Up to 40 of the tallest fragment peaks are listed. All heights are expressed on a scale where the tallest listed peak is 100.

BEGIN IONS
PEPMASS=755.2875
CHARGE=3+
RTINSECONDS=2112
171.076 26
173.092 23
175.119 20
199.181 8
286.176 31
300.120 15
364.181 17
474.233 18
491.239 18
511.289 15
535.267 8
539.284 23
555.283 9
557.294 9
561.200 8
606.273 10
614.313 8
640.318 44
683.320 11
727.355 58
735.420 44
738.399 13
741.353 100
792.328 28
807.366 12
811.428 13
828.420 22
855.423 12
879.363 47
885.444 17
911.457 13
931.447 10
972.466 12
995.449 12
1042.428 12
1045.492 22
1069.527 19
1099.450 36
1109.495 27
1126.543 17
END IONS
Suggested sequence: C(+57.02)EN(+0.98)GVC(+57.02)VC(+57.02)NAGYSGEDC(+57.02)GVR (high, 85%)
PTMs: carbamidomethylation on C1, deamidation on N3, carbamidomethylation on C6, carbamidomethylation on C8 and carbamidomethylation on C17; Elemental formula: C86H134N28O36S4; Species: Homo sapiens; Observed mass: 2262.841 Da
Annotated peaks:
y1: 175.119
y4: 491.239
b5: 561.200
y5: 606.273
y7: 792.328
y8: 879.363
y9: 1042.428
y10: 1099.450

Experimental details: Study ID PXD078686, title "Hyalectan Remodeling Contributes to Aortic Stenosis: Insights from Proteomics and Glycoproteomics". The biological material was derived from Homo sapiens. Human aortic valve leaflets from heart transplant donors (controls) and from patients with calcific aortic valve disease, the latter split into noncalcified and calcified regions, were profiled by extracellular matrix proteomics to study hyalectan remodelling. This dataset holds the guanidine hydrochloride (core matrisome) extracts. Experimental condition: material: aortic valve leaflet; extract: 4 M guanidine hydrochloride extract (core matrisome), deglycosylated. Protease: trypsin. The fragmentation method was HCD, and the measurements were made on Q Exactive HF.